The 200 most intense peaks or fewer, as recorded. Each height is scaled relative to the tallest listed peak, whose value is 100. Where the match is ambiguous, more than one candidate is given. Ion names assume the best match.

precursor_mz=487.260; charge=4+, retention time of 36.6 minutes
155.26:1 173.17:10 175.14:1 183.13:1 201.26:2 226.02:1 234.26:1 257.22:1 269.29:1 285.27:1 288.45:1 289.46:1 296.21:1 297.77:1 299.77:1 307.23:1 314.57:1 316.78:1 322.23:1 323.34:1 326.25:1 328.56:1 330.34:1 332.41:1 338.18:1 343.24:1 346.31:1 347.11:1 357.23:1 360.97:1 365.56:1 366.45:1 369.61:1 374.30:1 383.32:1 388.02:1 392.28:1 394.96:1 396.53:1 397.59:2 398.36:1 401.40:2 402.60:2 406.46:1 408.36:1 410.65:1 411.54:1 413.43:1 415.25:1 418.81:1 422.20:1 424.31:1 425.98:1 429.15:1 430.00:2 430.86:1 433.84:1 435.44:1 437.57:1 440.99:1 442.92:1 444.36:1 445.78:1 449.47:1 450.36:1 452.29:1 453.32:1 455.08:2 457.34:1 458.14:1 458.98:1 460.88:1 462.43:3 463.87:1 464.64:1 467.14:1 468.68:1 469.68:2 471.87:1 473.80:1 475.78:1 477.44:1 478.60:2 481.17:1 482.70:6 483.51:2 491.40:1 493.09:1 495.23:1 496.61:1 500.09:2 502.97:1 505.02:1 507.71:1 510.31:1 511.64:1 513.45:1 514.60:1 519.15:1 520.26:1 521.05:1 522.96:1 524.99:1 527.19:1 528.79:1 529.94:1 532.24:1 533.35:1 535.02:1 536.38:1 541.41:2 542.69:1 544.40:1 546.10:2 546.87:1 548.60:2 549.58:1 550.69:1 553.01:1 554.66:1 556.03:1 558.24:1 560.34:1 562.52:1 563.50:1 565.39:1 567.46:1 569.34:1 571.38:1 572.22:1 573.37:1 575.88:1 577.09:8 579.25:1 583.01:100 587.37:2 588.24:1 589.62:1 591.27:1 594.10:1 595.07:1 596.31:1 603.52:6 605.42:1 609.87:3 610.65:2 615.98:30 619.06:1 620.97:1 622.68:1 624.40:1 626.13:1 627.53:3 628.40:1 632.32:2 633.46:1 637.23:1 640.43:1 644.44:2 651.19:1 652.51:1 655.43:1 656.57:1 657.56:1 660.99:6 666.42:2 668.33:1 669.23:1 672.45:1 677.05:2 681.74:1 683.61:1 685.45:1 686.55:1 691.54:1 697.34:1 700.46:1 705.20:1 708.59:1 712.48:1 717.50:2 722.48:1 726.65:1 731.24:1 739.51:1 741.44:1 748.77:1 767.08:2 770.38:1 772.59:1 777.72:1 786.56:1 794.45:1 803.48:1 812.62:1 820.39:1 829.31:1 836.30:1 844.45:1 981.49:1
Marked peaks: y11++ = 660.99 | y12+++ +I = 478.60 | y15+++ +GRV = 583.01 | y16+++ +V = 615.98 | a2+ = 173.17
Suggested sequence: TVGRVIDNDRPEGSKFR
Confidence: 99%
Other candidates: none found
PTMs: none
Elemental formula: C82H136N28O27
Calculated monoisotopic mass: 1945.0130 Da
Bonds covered: 4 of 16
Protein match: Cadherin-13 (CDH13, A0A6J0UAB1)
Position in protein: 159-175
Stretches of unproven order: G3-V5, D7-R17

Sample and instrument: Taxonomy: Pogona vitticeps. For digestion, trypsin was used. The instrument was Orbitrap Fusion Lumos. MS2 resolution: low (0.5 m/z tolerance).